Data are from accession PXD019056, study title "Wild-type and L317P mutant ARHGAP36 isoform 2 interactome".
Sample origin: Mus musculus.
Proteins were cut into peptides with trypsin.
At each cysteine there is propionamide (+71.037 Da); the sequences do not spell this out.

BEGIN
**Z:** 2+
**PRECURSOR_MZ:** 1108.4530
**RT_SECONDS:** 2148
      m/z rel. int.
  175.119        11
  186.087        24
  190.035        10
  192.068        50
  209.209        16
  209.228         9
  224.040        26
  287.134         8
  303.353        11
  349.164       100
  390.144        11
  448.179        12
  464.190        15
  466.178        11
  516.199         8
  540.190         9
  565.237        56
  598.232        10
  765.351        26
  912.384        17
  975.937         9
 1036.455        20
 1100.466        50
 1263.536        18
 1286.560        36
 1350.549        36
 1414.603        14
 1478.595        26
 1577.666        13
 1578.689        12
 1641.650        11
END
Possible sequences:
1) GQTNCYQSYSTM(ox)SITDCR: high, 99%
Mods: oxidation on M12 | Mass error: -3.0 ppm | Intensity explained: 60% | Bond coverage: 11 of 17 | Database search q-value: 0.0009 | Source protein: Ribonuclease pancreatic (RNASE1, P61823) | Residues: 94-111 | Observed mass: 2214.891 Da | Termini: one end was not made by the enzyme | Residues whose order the peaks leave open: G1-Q2, N4-Q7, S10-T11, S13-I14
Interpreted peaks: 175.12 -> y1 | 349.16 -> y2 | 464.19 -> y3 | 565.24 -> y4 | 765.35 -> y6 | 912.38 -> y7 | 1100.47 -> y9 | 1263.54 -> y10 | 1350.55 -> y11 | 186.09 -> b2 | 287.13 -> b3 | 1286.56 -> y11-64 | 390.14 -> internal-TNC